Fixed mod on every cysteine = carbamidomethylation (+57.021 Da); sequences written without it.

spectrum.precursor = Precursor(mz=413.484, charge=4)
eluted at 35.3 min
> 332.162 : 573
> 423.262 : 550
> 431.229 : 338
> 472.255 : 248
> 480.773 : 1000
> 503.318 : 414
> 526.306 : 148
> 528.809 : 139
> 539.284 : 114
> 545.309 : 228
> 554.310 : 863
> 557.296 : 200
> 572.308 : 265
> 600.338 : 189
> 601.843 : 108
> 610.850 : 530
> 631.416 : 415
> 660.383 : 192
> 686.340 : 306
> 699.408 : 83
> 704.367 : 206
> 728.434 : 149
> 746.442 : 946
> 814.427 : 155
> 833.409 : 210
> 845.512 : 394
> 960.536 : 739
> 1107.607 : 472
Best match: SFPVLFDVDKVEKK (prob. 99%)
Chemical formula: C78H123N17O22; Calculated monoisotopic mass: 1649.9029 Da; Share of listed intensity explained: 84%; Bond coverage: 8 of 13; Measured neutral mass: 1649.907 Da; Order not shown by the fragments: S1-P3, V11-K14
Peak identities: 503.318 = y4; 631.416 = y5; 746.442 = y6; 845.512 = y7; 423.262 = y7++; 960.536 = y8; 480.773 = y8++; 1107.607 = y9; 554.310 = y9++; 610.850 = y10++; 660.383 = y11++; 332.162 = b3; 431.229 = b4; 728.434 = y6-H2O; 472.255 = y8-NH3++; 545.309 = y9-H2O++; 601.843 = y10-H2O++; 526.306 = b5-H2O; 572.308 = internal PVLFD

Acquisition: Sampled organism(s): Arabidopsis thaliana. Experimental condition: strain: Col-0; time: 2.5 weeks growth; medium: soil, 16 hour photoperiod. Proteins were proteolysed with trypsin. Run on Q Exactive.